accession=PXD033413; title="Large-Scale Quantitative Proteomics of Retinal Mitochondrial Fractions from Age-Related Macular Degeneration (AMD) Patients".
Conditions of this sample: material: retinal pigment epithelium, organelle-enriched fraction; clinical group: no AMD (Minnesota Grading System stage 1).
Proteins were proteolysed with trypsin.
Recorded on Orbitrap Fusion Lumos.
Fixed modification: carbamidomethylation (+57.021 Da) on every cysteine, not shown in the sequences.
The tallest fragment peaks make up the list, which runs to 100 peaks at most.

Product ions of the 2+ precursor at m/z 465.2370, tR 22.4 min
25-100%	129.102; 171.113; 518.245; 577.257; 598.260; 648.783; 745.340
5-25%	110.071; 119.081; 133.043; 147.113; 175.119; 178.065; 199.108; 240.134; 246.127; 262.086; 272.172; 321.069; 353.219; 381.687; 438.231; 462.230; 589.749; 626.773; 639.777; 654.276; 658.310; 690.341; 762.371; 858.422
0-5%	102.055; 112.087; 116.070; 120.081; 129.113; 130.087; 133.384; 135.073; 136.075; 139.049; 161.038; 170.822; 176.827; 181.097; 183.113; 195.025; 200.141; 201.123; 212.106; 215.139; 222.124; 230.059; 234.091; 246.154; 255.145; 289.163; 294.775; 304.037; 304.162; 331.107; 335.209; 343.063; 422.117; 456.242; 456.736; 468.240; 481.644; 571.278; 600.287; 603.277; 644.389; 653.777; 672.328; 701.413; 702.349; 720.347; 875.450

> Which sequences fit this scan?
- [Gln->pyro-Glu]-QKIDGTER, 0.99

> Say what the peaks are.
577.257: y5, 462.230: y4, 240.134: b2, 690.341: y6, 175.119: y1, 353.219: b3, 222.124: b2-H2O, 335.209: b3-H2O, 129.113: immonium R, 304.162: y2, 672.328: y6-H2O, 112.087: immonium R-NH3, 102.055: immonium E

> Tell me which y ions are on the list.
y1, y2, y4, y5 and y6.

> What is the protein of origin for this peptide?
Low-density lipoprotein receptor-related protein 1B (LRP1B, Q9NZR2), residues 583 to 590 (other genes whose proteins hold it: 1).

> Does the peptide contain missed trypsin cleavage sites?
The chain stayed uncut after K2, which makes 1.

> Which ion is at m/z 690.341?
The peak at m/z 690.341 belongs to y6, i.e. the last 6 residues (IDGTER), charge 1+.